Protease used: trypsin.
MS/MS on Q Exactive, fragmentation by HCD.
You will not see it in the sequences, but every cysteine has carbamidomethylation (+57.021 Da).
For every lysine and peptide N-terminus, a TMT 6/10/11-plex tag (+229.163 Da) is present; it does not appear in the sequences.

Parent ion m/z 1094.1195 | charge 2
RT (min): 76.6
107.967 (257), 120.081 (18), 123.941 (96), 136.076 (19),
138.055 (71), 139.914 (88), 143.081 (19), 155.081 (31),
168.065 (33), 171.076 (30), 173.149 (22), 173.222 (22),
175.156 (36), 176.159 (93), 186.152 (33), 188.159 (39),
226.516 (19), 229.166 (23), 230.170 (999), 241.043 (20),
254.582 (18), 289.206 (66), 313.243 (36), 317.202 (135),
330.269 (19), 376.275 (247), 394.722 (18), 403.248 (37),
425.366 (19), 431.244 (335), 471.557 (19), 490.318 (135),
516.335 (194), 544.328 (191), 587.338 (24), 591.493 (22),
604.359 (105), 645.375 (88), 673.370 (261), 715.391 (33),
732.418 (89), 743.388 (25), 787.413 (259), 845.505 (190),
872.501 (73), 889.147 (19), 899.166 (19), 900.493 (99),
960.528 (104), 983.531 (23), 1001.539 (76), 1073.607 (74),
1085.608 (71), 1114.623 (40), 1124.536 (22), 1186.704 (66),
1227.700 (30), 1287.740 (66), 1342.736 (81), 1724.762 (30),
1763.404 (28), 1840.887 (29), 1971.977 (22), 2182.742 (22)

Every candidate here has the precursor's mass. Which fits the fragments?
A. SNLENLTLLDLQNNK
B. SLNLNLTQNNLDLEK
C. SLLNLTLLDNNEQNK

The answer is A. Number of matched b and y ions: 19 for A, 4 for B and 3 for C.

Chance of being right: 99%
Peak annotations:
cleaved tag 230.170
a1 289.206
b1 317.202
y1 376.275
a2 403.248
b2 431.244
y2 490.318
a3 516.335
b3 544.328
y3-NH3 587.338
y3 604.359
a4 645.375
b4 673.370
y4-NH3 715.391
y4 732.418
b5 787.413
y5 845.505
a6 872.501
b6 900.493
y6 960.528
b7-H2O 983.531
b7 1001.539
y7 1073.607
prec-NH3++ 1085.608
b8 1114.623
y8 1186.704
b9 1227.700
y9 1287.740
b10 1342.736